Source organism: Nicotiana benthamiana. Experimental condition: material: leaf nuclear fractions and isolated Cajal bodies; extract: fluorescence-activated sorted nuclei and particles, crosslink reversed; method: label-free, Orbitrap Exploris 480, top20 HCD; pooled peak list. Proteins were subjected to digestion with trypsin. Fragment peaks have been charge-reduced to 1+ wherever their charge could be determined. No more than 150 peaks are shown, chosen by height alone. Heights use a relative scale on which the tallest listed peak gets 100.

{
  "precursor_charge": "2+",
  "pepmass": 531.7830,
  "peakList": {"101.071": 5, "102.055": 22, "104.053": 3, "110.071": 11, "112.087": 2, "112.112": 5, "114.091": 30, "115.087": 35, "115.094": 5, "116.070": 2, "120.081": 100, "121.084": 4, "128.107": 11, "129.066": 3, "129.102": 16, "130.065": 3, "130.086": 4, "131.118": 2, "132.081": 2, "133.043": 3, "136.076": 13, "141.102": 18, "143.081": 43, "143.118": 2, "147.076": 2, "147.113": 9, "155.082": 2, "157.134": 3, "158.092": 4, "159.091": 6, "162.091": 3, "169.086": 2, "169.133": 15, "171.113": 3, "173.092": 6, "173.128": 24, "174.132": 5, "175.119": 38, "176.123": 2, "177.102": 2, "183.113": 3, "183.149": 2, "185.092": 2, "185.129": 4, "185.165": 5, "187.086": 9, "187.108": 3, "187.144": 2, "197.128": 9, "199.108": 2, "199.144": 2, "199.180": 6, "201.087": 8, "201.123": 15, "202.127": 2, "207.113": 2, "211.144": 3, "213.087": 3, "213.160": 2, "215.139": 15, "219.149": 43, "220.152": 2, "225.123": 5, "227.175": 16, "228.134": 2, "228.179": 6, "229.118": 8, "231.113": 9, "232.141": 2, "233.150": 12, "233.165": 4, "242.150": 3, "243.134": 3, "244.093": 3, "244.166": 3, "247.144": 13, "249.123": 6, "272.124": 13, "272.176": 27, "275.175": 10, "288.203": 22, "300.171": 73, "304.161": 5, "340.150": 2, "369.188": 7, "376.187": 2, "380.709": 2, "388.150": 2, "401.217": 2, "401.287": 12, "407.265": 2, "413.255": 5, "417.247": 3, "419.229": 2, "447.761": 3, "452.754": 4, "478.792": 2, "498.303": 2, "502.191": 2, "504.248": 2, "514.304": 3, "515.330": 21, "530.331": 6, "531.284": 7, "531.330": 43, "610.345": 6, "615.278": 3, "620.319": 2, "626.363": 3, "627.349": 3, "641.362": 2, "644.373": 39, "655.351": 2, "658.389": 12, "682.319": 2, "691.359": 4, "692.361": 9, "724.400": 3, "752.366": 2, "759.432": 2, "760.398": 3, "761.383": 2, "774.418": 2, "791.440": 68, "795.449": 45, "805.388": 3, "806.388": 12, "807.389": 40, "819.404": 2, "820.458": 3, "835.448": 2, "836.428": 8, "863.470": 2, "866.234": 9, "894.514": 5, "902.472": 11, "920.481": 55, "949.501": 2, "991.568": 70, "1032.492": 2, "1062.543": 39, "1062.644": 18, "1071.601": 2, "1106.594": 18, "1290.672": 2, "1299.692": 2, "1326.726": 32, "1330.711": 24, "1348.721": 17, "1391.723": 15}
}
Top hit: AAEFENLLR (99%)
PTMs: none | Matched intensity: 31% | Bonds covered: 7 of 8 | Measured neutral mass: 1061.551 Da | Order not shown by the fragments: none
Annotated peaks:
mz,ion
120.081,immonium F
791.440,y6
920.481,y7
143.081,b2
644.373,y5
175.119,y1
115.087,a2
102.055,immonium E
288.203,y2
515.330,y4
272.124,b3
401.287,y3
902.472,y7-18
158.092,y1-17
121.084,immonium F M+1
627.349,y5-17
626.363,y5-18
112.087,immonium R-17
774.418,y6-17
176.123,y1 M+1
498.303,y4-17
504.248,internal-FENL